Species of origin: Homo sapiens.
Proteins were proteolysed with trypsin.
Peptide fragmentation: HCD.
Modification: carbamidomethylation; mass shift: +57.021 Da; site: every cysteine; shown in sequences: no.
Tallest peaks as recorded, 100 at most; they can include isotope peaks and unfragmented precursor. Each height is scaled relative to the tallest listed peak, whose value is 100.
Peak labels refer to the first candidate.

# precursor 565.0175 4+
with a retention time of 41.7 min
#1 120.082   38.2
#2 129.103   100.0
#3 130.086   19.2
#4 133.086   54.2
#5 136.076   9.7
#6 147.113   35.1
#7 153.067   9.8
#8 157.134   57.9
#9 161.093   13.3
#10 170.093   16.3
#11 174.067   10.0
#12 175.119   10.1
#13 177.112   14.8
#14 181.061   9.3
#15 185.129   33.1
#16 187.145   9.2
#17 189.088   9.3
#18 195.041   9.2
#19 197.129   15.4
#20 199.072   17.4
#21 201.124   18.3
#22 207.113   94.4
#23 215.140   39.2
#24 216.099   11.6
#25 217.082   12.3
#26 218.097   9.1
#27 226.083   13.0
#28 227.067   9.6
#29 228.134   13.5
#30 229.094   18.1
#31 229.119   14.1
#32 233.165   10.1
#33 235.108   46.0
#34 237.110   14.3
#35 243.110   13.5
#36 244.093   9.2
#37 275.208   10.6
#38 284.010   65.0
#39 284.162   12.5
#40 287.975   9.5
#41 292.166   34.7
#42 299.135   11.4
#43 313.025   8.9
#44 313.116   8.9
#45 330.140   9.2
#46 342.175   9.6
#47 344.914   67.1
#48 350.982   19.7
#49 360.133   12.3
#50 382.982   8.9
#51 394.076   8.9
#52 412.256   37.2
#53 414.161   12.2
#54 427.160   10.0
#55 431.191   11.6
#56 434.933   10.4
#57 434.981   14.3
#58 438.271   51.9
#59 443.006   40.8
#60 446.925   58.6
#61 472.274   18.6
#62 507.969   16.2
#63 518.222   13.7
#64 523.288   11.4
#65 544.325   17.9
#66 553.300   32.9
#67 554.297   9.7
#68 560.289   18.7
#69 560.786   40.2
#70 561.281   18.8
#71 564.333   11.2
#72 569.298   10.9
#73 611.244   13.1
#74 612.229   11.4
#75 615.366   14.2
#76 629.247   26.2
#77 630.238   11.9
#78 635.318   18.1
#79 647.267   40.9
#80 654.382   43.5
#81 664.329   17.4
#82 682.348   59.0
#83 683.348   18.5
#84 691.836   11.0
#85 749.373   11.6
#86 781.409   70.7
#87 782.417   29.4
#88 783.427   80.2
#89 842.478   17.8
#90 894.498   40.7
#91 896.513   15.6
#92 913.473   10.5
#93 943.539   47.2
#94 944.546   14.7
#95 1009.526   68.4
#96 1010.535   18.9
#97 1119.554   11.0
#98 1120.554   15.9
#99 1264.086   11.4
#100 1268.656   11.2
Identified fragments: 129.10 y1-H2O, 130.09 y1-NH3, 136.08 Y immonium, 147.11 y1, 161.09 a2, 189.09 b2, 275.21 y2, 299.14 b3-H2O, 330.14 internal SQN, 360.13 internal NNM, 414.16 b4-NH3, 431.19 b4, 438.27 y3, 518.22 b5, 553.30 y4, 560.29 y9-H2O++, 560.79 y9-NH3++, 569.30 y9++, 629.25 b6-H2O, 630.24 b6-NH3, 647.27 b6, 664.33 y5-H2O, 682.35 y5, 683.35 y5 isotope, 691.84 y11++, 781.41 y6, 782.42 y6 isotope, 894.50 y7, 1009.53 y8, 1010.54 y8 isotope, 1120.55 y9-NH3
Peptide matches:
- TSQNSELNNMQDLVEDYKK via the M+1 peak: 85%
Bond coverage: 14 of 18; Protein match: Keratin, type II cytoskeletal 2 epidermal (KRT2, P35908); Position in protein: 248-266; Organism: Homo sapiens; Measured neutral mass: 2256.041 Da (M+1 peak); Order not fixed by the main ion series: T1-S2, Q3-N4, L7-N8, N9-M10